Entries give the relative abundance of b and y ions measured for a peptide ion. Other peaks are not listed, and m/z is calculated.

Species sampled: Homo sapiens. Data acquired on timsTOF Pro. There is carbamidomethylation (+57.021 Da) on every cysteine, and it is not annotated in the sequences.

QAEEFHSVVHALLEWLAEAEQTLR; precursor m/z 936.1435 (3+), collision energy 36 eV
288.20 : 402 [y2]
389.25 : 402 [y3]
517.31 : 577 [y4]
582.78 : 945 [b10++]
608.82 : 570 [y10++]
618.29 : 697 [b11++]
646.35 : 905 [y5]
674.84 : 972 [b12++]
717.39 : 282 [y6]
742.32 : 362 [b6]
795.90 : 724 [b14++]
846.43 : 999 [y7]
888.94 : 503 [b15++]
917.47 : 469 [y8]
945.48 : 872 [b16++]
981.00 : 711 [b17++]
1030.55 : 181 [y9]
1081.04 : 402 [b19++]
1145.56 : 483 [b20++]
1164.54 : 369 [b10]
1209.59 : 409 [b21++]
1216.63 : 148 [y10]

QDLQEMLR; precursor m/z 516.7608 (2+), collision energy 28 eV
244.09 : 474 [b2]
288.20 : 338 [y2]
357.18 : 661 [b3]
419.24 : 999 [y3]
548.29 : 783 [y4]
614.28 : 374 [b5]
904.46 : 676 [y7]

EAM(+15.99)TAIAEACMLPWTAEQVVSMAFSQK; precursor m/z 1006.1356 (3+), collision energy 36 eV
362.20 : 484 [y3]
711.35 : 377 [y6]
798.38 : 384 [y7]
854.92 : 999 [y15++]
897.45 : 561 [y8]
996.52 : 392 [y9]
1092.52 : 69 [y19++]
1192.56 : 622 [y21++]